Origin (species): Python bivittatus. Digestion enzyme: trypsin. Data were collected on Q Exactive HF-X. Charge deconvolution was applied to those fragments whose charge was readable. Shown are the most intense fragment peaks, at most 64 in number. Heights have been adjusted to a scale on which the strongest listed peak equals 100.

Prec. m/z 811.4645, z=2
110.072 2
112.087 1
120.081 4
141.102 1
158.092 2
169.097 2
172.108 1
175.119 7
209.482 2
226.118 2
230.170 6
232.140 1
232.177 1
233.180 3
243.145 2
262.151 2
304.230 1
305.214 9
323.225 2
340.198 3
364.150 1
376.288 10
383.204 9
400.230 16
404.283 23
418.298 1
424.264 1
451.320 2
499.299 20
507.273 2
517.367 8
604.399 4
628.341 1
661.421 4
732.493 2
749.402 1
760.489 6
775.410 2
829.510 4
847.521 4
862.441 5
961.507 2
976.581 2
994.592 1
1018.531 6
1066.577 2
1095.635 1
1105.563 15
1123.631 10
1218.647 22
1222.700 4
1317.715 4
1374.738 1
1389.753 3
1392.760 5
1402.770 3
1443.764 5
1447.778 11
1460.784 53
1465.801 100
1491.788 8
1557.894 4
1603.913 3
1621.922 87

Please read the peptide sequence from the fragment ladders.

With a charge of 2+, the precursor at m/z 811.4645 amounts to 1620.914 Da as a neutral molecule.

With water plus a proton (19.018) as the starting point, the y ladder from the C-terminus reads:
y1 175.119: +156.101 = R
y2 232.140: +57.021 = G
y4 400.230: +168.090 = a gap consistent with A + P
y5 499.299: +99.069 = V
y6 628.341: +129.042 = E
y7 775.410: +147.069 = F
y8 862.441: +87.031 = S
y9 961.507: +99.066 = V
y10 1018.531: +57.024 = G
y11 1105.563: +87.032 = S
y12 1218.647: +113.084 = L/I
MH+ minus the last y ion: 403.27 = V with the terminal +304.21

b ladder as read from the N-terminus, with a proton (1.007) as the base:
b1 404.283: +403.276 = V with the terminal +304.21
b2 517.367: +113.084 = L/I
b3 604.399: +87.032 = S
b4 661.421: +57.022 = G
b5 760.489: +99.068 = V
b6 847.521: +87.032 = S
b7 994.592: +147.071 = F
b8 1123.631: +129.039 = E
b9 1222.700: +99.069 = V

These singly charged ions give only part of the sequence: (+304.21)-VLSGVSFEV<168.090>GR. L is written for L/I.

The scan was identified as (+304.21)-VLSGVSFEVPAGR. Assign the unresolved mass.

The gap of 168.090 is PA, calculated 168.090.
The whole peptide comes to 1620.916 Da, against 1620.914 measured.

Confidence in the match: confident, 99%
Peak identities: 112.087 (imm(R-NH3)), 120.081 (imm(F)), 158.092 (y1-NH3), 175.119 (y1), 226.118 (internal-PAG), 232.140 (y2), 305.214 (whole tag), 364.150 (internal-SFE), 376.288 (a1), 383.204 (y4-NH3), 400.230 (y4), 404.283 (b1), 499.299 (y5), 517.367 (b2), 604.399 (b3), 628.341 (y6), 661.421 (b4), 732.493 (a5), 760.489 (b5), 775.410 (y7), 829.510 (b6-H2O), 847.521 (b6), 862.441 (y8), 961.507 (y9), 976.581 (b7-H2O), 994.592 (b7), 1018.531 (y10), 1095.635 (a8), 1105.563 (y11), 1123.631 (b8), 1218.647 (y12), 1222.700 (b9), 1621.922 (prec)